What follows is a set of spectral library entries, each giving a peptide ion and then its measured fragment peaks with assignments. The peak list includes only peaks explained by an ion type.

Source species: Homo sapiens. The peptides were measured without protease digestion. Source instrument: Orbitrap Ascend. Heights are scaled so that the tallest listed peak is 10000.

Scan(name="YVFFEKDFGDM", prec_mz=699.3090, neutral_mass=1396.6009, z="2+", ions=[(120.081, 3301, "Imm-F"), (136.076, 6743, "Imm-Y"), (150.058, 754, "y(1)+"), (235.144, 8975, "a(2)+"), (263.139, 1968, "b(2)+"), (265.085, 474, "y(2)+"), (267.149, 1664, "FF-CO internal"), (295.144, 717, "FF internal"), (405.213, 453, "FEK internal"), (410.207, 692, "b(3)+"), (424.187, 624, "FFE internal"), (494.709, 384, "y(8)++"), (520.241, 605, "FEKD internal"), (552.282, 435, "FFEK internal"), (568.247, 340, "y(9)++"), (712.295, 1530, "y(6)+"), (823.330, 603, "y(7)-H2O+"), (841.340, 2761, "y(7)+"), (929.446, 500, "b(7)+"), (988.409, 2971, "y(8)+"), (1135.478, 10000, "y(9)+"), (1234.538, 648, "y(10)+"), (1248.560, 701, "b(10)+")])
Certainty: near certain, 99%

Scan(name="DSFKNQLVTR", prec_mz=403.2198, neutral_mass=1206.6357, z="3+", ions=[(120.081, 4685, "Imm-F"), (175.072, 2065, "a(2)+"), (175.119, 4553, "y(1)+"), (259.139, 924, "y(2)-NH3+"), (276.167, 4289, "y(2)+"), (375.235, 10000, "y(3)+"), (429.762, 1105, "y(7)++"), (488.319, 1904, "y(4)+"), (592.279, 1570, "b(5)+"), (616.378, 1751, "y(5)+"), (730.422, 5870, "y(6)+")])
Certainty: near certain, 99%

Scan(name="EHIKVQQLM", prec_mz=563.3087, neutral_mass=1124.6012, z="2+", ions=[(110.072, 6393, "Imm-H"), (249.099, 10000, "b(2)-H2O+"), (263.143, 4283, "y(2)+"), (267.109, 9579, "b(2)+"), (373.191, 4039, "y(3)-H2O+"), (380.194, 8093, "b(3)+"), (488.783, 3263, "b(8)++"), (554.301, 7768, "precursor-H2O++"), (589.347, 3293, "b(5)-H2O+"), (718.390, 3760, "b(6)-NH3+"), (735.420, 4645, "b(6)+"), (746.431, 4220, "y(6)+"), (859.505, 5613, "y(7)+"), (863.470, 8056, "b(7)+")])
Certainty: near certain, 99%

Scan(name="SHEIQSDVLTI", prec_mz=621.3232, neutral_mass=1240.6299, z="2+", ions=[(110.072, 261, "Imm-H"), (132.102, 807, "y(1)+"), (215.139, 1201, "y(2)-H2O+"), (225.098, 1199, "b(2)+"), (233.150, 4377, "y(2)+"), (328.223, 440, "y(3)-H2O+"), (354.141, 1375, "b(3)+"), (467.228, 1111, "b(4)+"), (595.285, 851, "b(5)+"), (797.342, 4819, "b(7)+"), (868.416, 821, "a(8)+"), (878.402, 949, "b(8)-H2O+"), (896.412, 10000, "b(8)+"), (991.485, 614, "b(9)-H2O+"), (992.475, 336, "b(9)-NH3+"), (1009.498, 6735, "b(9)+"), (1110.540, 1580, "b(10)+"), (1111.539, 1658, "b(10)+ 13C")])
Certainty: near certain, 99%

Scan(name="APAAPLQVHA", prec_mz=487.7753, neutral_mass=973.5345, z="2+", ions=[(110.071, 540, "Imm-H"), (141.102, 2338, "a(2)+"), (169.097, 1703, "b(2)+"), (209.103, 261, "y(2)-H2O+"), (222.123, 441, "b(3)-H2O+"), (227.114, 1652, "y(2)+"), (237.135, 220, "VH internal"), (240.134, 4189, "b(3)+"), (283.177, 1228, "a(4)+"), (311.172, 2128, "b(4)+"), (326.183, 566, "y(3)+"), (339.203, 1021, "PLQ internal"), (368.211, 216, "y(7)++"), (410.243, 161, "APLQ internal"), (438.271, 962, "PLQV internal"), (454.242, 449, "y(4)+"), (567.327, 327, "y(5)+"), (575.331, 1236, "PLQVH internal"), (578.333, 166, "PAAPLQ internal"), (664.378, 10000, "y(6)+"), (735.416, 3057, "y(7)+"), (748.437, 172, "b(8)+"), (806.452, 4402, "y(8)+"), (885.491, 248, "b(9)+"), (903.505, 4836, "y(9)+")])
Certainty: near certain, 99%